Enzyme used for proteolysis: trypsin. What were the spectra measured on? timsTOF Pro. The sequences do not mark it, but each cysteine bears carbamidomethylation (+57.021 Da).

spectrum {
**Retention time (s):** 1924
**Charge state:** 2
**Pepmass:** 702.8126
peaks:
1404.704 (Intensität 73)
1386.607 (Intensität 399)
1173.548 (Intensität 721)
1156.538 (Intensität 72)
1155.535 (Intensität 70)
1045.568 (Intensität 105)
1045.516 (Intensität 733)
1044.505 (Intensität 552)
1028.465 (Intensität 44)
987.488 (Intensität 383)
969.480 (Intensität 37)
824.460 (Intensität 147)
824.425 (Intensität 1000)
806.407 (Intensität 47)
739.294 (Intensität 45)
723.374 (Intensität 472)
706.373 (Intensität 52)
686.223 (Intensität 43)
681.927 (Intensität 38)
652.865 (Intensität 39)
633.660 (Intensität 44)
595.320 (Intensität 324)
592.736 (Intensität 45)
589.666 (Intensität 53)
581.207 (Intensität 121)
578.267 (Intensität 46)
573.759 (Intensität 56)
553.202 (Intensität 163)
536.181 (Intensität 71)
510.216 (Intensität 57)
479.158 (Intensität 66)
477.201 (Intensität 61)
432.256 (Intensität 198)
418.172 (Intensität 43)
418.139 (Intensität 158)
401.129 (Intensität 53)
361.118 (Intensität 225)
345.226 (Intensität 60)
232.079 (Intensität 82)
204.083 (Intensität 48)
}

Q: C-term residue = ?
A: It is arginine (R).

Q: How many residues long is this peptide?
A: A total of 12 residues.

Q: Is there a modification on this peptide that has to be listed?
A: No, there is none to report.

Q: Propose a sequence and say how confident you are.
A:
  CAEGYTQYSGIR (almost certain, 99%)

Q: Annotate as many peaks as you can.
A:
a2 204.083
b2 232.079
y3 345.226
b3 361.118
b4 418.139
y4 432.256
y10-H2O 2+ 578.267
b5 581.207
y5 595.320
y6 723.374
y7-H2O 806.407
y7 824.425
y8-H2O 969.480
y8 987.488
y9 1044.505
y10-H2O 1155.535
y10-NH3 1156.538
y10 1173.548

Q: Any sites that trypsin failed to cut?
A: No, none.